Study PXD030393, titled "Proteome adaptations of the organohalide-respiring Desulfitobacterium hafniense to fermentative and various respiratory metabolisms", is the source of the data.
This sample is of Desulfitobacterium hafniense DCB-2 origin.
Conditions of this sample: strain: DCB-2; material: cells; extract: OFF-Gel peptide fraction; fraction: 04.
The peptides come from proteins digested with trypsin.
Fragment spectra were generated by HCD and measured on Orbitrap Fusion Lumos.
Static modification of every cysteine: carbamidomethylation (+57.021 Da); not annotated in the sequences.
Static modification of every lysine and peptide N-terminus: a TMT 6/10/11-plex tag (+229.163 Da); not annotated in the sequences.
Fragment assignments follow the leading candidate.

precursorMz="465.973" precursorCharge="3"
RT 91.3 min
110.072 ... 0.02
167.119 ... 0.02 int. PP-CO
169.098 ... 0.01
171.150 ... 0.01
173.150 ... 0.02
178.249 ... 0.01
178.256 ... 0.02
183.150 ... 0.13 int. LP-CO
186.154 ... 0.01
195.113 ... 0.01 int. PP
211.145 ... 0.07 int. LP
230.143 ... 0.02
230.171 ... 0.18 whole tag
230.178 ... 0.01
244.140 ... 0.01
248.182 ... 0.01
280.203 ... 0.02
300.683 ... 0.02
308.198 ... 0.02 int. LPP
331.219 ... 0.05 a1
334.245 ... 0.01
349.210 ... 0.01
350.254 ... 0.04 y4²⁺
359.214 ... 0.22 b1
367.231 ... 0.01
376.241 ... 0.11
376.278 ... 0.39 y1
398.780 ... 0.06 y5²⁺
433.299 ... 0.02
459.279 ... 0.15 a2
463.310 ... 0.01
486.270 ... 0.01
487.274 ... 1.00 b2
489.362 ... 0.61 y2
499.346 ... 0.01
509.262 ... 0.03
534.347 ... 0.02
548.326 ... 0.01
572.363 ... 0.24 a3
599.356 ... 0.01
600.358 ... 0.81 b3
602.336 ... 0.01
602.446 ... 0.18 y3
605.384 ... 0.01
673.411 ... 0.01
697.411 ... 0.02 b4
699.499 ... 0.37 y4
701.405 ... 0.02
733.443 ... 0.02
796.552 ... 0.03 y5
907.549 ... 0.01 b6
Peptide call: EQLPPIIK (secure)
PTMs: only the fixed ones; Molecular formula: C60[13C]8H116N12[15N]2O16; Bonds covered: 7 of 7; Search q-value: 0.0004; Protein match: Sulfite reductase, dissimilatory-type beta subunit (Dhaf_0253, B8G0Q2); Protein positions: 13-20; Precursor neutral mass: 1394.897 Da